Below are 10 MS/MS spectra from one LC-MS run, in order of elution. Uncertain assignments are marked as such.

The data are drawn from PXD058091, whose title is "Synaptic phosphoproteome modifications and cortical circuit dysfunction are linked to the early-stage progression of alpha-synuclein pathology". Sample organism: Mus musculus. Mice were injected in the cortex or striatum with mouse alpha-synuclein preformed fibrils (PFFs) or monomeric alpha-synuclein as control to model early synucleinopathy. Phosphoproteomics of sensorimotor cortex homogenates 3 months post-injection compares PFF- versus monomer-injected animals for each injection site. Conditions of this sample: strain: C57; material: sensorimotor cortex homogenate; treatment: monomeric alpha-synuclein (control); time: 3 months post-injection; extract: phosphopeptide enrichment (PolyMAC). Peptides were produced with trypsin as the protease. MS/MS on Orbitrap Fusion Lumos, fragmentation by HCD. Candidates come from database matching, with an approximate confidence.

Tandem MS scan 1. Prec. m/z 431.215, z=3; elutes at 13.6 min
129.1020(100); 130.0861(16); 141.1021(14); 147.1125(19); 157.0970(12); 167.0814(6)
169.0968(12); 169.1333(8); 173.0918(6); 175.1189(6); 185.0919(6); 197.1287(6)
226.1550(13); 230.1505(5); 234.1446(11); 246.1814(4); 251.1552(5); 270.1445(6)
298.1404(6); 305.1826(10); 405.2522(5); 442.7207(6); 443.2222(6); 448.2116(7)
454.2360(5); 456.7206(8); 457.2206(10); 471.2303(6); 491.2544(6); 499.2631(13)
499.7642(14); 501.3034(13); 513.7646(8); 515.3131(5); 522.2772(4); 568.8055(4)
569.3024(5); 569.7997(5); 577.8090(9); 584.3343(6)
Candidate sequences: {"SPAEPKS[+79.9663]PATVK": "98%"}
Modifications: phosphorylation on S7
Monoisotopic mass: 1290.6221 Da
Source protein: Neurofilament heavy polypeptide (Nefh, P19246)
Matched peaks: {"y1-H2O": 129.1020, "y1-NH3": 130.0861, "y1": 147.1125, "a2": 157.0970, "b2-H2O": 167.0814, "b2": 185.0919, "y2": 246.1814, "internal-PAT": 270.1445, "internal-PAE": 298.1404, "y8++": 454.2360, "y5": 515.3131, "y6-H3PO4": 584.3343}

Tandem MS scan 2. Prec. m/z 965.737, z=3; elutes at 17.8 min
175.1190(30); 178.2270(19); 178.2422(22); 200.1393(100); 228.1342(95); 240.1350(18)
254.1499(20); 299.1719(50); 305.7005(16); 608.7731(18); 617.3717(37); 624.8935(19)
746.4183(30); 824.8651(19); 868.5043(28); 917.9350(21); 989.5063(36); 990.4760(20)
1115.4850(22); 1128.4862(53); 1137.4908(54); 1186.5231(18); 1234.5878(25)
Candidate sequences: {"NLAKPGVTSTS[+79.9663]DS[+79.9663]EDEDDQEGEKKR": "15%", "NLAKPGVTS[+79.9663]TS[+79.9663]DSEDEDDQEGEKKR": "15%", "NLAKPGVTS[+79.9663]TSDS[+79.9663]EDEDDQEGEKKR": "10%", "NLAKPGVT[+79.9663]STS[+79.9663]DSEDEDDQEGEKKR": "10%"}
Localization is not certain.
Matched peaks (best match): {"y1": 175.1190, "a2": 200.1393, "b2": 228.1342, "b5-NH3++": 254.1499, "b3": 299.1719, "y10-NH3++": 608.7731, "y5": 617.3717, "y6": 746.4183, "y8": 989.5063}

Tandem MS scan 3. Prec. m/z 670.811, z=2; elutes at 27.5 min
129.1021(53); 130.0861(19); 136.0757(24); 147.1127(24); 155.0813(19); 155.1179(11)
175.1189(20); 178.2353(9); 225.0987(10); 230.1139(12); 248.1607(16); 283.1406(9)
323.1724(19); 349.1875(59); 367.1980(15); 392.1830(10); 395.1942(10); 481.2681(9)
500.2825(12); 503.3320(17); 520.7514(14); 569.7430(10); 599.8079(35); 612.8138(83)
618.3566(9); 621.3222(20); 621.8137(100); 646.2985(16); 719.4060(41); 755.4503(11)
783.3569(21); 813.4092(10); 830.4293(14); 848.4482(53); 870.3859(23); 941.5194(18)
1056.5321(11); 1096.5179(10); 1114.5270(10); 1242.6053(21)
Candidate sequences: {"[-17.0265]-QT[+79.9663]SIETDRVTK": "65%", "[-17.0265]-QTS[+79.9663]IETDRVTK": "30%"}
Localization is not certain.
Source protein: Rab5 GDP/GTP exchange factor (Rabgef1, Q9JM13)
Matched peaks (best match): {"y1-H2O": 129.1021, "y1-NH3": 130.0861, "y1": 147.1127, "y2": 248.1607, "b4-H3PO4": 395.1942, "y8++": 481.2681, "y4": 503.3320, "y5": 618.3566, "y6": 719.4060, "y7-H2O": 830.4293, "y7": 848.4482, "b10-H3PO4": 1096.5179}

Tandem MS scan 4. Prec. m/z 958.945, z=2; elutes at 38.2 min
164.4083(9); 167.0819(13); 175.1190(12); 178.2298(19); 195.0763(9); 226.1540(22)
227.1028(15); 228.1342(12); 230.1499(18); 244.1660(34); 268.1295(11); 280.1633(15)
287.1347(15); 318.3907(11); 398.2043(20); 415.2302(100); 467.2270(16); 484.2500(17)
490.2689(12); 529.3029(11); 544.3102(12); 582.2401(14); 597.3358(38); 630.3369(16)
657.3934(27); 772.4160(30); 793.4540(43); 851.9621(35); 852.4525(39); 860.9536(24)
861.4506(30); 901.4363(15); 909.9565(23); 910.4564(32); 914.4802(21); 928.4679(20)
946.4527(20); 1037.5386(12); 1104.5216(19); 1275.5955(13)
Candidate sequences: {"VGASTKLDSS[+79.9663]PVLS[+79.9663]PGNK": "75%", "VGASTKLDS[+79.9663]SPVLS[+79.9663]PGNK": "15%"}
Localization is not certain.
Source protein: Misshapen-like kinase 1 (Mink1, Q9JM52)
Matched peaks (best match): {"b3": 228.1342, "internal-TK": 230.1499, "b5-H2O": 398.2043, "y4": 415.2302, "y5-H3PO4": 484.2500, "b6": 544.3102, "y6-H3PO4": 597.3358, "b7": 657.3934, "b8": 772.4160, "y8-H3PO4": 793.4540, "precursor-H3PO4++": 909.9565, "precursor-H3PO4++ M+1": 910.4564, "b10-H3PO4": 928.4679, "y12-H3PO4": 1275.5955}

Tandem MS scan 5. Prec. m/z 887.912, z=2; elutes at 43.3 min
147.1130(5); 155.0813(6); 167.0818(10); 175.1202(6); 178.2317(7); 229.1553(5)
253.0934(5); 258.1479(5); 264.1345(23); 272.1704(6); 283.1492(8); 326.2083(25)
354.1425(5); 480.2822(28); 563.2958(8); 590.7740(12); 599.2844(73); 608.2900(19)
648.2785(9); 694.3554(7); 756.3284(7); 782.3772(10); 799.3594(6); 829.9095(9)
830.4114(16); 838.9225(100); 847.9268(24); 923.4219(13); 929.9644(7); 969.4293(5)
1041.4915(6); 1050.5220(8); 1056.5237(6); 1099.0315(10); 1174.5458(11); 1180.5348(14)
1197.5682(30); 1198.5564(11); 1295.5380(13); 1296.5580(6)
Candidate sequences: {"RGS[+79.9663]QESELRGDPGPPL": "60%", "RGSQES[+79.9663]ELRGDPGPPL": "30%"}
Localization is not certain.
Source protein: calcium/calmodulin-dependent protein kinase (Camk1d, Q3UH04)
Matched peaks (best match): {"internal-PG": 155.0813, "y2": 229.1553, "b3-H3PO4": 283.1492, "y3": 326.2083, "y5": 480.2822, "b11-H3PO4++": 599.2844, "b11++": 648.2785, "b7-H3PO4": 756.3284, "precursor-H3PO4++": 838.9225, "b11-H3PO4": 1197.5682, "b11": 1295.5380}

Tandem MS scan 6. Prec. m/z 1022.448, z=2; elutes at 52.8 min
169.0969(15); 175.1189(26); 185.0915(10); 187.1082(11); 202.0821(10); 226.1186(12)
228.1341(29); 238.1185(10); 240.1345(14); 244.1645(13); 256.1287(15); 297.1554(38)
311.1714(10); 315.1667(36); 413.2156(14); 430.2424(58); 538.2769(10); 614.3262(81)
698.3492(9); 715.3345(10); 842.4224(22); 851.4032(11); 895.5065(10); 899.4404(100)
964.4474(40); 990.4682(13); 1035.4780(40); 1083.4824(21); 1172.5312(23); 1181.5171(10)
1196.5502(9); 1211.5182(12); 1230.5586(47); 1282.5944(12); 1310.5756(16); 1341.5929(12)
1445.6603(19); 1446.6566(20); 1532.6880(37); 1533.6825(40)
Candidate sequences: {"INSVSSQFS[+79.9663]DGPMPSPSAR": "99%"}
Modifications: phosphorylation on S9
Monoisotopic mass: 2042.8769 Da
Source protein: Receptor-type tyrosine-protein phosphatase N2 (Ptprn2, P80560)
Matched peaks: {"internal-SV-H2O": 169.0969, "y1": 175.1189, "internal-PS": 185.0915, "internal-SV": 187.1082, "internal-NS": 202.0821, "b2": 228.1341, "internal-PSA-H2O": 238.1185, "internal-PSA": 256.1287, "b3-H2O": 297.1554, "b3": 315.1667, "y4-NH3": 413.2156, "y4": 430.2424, "y6": 614.3262, "b7-H2O": 698.3492, "y8": 842.4224, "y9": 899.4404, "y11-H3PO4": 1083.4824, "y12-H3PO4": 1230.5586, "y14-H3PO4": 1445.6603, "y14-H3PO4 M+1": 1446.6566, "y15-H3PO4": 1532.6880, "y15-H3PO4 M+1": 1533.6825}

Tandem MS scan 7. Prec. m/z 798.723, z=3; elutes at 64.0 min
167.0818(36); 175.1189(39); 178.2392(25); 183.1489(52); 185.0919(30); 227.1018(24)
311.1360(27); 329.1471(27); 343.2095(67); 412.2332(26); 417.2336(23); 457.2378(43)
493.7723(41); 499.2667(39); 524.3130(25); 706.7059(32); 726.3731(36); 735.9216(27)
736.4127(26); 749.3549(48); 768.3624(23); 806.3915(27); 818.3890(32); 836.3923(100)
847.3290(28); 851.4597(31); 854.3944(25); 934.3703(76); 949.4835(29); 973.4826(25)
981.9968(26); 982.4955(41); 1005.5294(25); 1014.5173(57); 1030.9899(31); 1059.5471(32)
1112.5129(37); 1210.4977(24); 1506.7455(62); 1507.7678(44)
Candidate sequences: {"GLYPGSSKPSPIYISSYSS[+79.9663]PAR": "95%"}
Modifications: phosphorylation on S19
Monoisotopic mass: 2393.1304 Da
Source protein: Plakophilin-4 (Pkp4, Q68FH0)
Matched peaks: {"internal-PS-H2O": 167.0818, "y1": 175.1189, "internal-PS": 185.0919, "internal-PGSS": 329.1471, "y3": 343.2095, "y4-H3PO4": 412.2332, "internal-PGSSK": 457.2378, "y5-H3PO4": 499.2667, "y7-H3PO4": 749.3549, "y8-H3PO4": 836.3923, "y7": 847.3290, "y8": 934.3703, "y9-H3PO4": 949.4835, "y19-H3PO4++": 981.9968, "y19-H3PO4++ M+1": 982.4955, "y19++": 1030.9899, "y20++": 1112.5129, "y10": 1210.4977, "y14-H3PO4": 1506.7455}

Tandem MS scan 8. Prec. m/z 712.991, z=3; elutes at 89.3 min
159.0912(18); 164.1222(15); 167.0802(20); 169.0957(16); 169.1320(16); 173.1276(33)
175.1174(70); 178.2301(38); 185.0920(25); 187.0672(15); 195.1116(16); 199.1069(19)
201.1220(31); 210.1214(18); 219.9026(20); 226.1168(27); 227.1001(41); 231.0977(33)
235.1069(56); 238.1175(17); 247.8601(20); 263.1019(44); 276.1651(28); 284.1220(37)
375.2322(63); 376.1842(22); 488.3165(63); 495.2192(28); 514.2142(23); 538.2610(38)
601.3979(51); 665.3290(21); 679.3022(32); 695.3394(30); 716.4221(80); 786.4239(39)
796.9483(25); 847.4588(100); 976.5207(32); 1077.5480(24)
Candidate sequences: {"[-17.0265]-QSLNS[+79.9663]PSPGETEMDLLVTR": "70%", "[-17.0265]-QS[+79.9663]LNSPSPGETEMDLLVTR": "15%", "[-17.0265]-QSLNSPS[+79.9663]PGETEMDLLVTR": "10%"}
Localization is not certain.
Matched peaks (best match): {"internal-PS-H2O": 167.0802, "internal-SL-CO": 173.1276, "y1": 175.1174, "internal-PS": 185.0920, "internal-SL": 201.1220, "internal-ET": 231.0977, "y2": 276.1651, "internal-PGE": 284.1220, "y3": 375.2322, "y4": 488.3165, "b5-H3PO4": 495.2192, "y5": 601.3979, "b7-H3PO4": 679.3022, "y6": 716.4221, "y7": 847.4588, "y8": 976.5207, "y9": 1077.5480}

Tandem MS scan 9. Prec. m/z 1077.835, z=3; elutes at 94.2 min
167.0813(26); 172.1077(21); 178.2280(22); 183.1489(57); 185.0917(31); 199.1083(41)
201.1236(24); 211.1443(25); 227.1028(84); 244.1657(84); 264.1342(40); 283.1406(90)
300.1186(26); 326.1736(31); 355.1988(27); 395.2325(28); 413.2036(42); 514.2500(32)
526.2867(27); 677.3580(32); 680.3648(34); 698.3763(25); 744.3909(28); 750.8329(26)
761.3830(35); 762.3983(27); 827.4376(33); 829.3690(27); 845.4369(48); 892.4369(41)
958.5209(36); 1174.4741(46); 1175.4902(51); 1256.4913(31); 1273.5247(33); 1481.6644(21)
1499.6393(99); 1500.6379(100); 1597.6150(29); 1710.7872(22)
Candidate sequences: {"TPDSLIAFIPGQPSPIPEVSEES[+79.9663]EEEEPK": "85%"}
Modifications: phosphorylation on S23
Monoisotopic mass: 3230.4796 Da
Source protein: 480-kDa ankyrinG (Ank3, W6PPR4)
Matched peaks: {"b2": 199.1083, "y2": 244.1657, "internal-PGQ": 283.1406, "internal-PDS": 300.1186, "internal-PEV": 326.1736, "y3-H2O": 355.1988, "internal-PDSL": 413.2036, "b5": 514.2500, "internal-PDSLI": 526.2867, "b7-H2O": 680.3648, "b7": 698.3763, "b8-H2O": 827.4376, "y7-H3PO4": 829.3690, "b8": 845.4369, "b9": 958.5209, "y10-H3PO4": 1174.4741, "y11-H3PO4": 1273.5247, "y13-H3PO4": 1499.6393, "y13-H3PO4 M+1": 1500.6379, "y13": 1597.6150}

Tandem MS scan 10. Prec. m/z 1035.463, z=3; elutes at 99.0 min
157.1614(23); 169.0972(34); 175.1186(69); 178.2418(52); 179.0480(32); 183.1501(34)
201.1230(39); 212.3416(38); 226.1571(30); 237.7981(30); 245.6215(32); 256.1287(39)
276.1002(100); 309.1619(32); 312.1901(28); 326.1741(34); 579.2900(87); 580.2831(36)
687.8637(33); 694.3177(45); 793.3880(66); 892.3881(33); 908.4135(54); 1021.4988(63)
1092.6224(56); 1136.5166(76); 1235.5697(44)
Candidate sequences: {"KPIT[+79.9663]PDLLMTPS[+79.9663]DQGDVDLDVDFAADR": "45%", "KPITPDLLMT[+79.9663]PS[+79.9663]DQGDVDLDVDFAADR": "25%", "KPIT[+79.9663]PDLLMT[+79.9663]PSDQGDVDLDVDFAADR": "20%"}
Localization is not certain.
Source protein: Sodium-dependent proline transporter (Slc6a7, Q6PGE7)
Matched peaks (best match): {"y1": 175.1186, "b2": 226.1571, "b5++": 309.1619, "internal-PDL": 326.1741, "y5": 579.2900, "y6": 694.3177, "y7": 793.3880, "y8": 908.4135, "y9": 1021.4988, "b10-H3PO4": 1092.6224, "y10": 1136.5166, "y11": 1235.5697}